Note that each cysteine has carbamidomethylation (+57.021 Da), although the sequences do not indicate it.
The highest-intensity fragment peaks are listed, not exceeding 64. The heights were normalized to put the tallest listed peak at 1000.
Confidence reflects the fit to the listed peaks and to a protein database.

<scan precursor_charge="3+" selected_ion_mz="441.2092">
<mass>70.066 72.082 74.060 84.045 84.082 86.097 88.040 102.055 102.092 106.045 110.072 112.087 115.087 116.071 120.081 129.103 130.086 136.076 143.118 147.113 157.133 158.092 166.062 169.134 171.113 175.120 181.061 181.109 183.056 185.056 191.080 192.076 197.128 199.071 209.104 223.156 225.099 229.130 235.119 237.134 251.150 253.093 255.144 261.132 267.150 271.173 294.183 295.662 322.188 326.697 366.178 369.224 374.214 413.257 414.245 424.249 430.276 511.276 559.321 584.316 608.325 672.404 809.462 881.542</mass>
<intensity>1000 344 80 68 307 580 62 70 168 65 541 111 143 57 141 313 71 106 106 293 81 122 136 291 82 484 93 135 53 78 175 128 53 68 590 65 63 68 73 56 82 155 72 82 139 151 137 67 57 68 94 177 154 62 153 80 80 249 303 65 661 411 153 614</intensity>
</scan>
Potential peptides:
* EDPVDSAPHGAAR [90%]
Mods: none
Molecular formula: C54H84N18O21
Error: -0.1 ppm
Backbone bonds with an ion: 4 of 12
Protein match: Enamine/imine deaminase (yabJ1, A0ABY3YY38)
Fragment assignments: y1 at 175.120 | y4 at 374.214 | y5 at 511.276 | y6 at 608.325 | y1-NH3 at 158.092 | y2-NH3 at 229.130 | a1 at 102.055 | immonium P at 70.066 | immonium V at 72.082 | immonium E-H2O at 84.045 | immonium D at 88.040 | immonium H at 110.072 | immonium R-NH3 at 112.087

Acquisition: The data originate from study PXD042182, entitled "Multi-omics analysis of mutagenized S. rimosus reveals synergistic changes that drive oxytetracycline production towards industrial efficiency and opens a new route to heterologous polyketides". Taxon: Streptomyces rimosus subsp. rimosus. Conditions of this sample: material: cells. The peptides come from proteins digested with trypsin. Which instrument? Q Exactive HF. Note that fragments of known charge are reported as if singly charged.